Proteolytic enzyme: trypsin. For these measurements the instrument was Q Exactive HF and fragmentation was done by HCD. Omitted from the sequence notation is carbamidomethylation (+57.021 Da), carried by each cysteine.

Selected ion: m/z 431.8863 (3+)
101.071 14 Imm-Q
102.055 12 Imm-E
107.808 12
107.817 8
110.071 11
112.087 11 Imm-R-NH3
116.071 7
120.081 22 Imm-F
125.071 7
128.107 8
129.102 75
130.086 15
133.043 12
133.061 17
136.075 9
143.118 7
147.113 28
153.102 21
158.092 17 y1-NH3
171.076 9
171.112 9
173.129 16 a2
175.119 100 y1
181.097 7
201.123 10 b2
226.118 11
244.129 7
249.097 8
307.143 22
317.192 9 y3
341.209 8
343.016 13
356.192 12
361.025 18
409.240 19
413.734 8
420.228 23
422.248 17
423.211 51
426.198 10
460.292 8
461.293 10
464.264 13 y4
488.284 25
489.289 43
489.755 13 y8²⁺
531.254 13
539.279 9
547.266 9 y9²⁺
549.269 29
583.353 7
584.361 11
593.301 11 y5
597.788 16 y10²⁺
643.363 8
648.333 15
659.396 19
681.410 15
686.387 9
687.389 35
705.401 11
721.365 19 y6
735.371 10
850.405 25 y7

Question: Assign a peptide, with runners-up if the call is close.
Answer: VTDKEQEFAAR
Match probability: 99%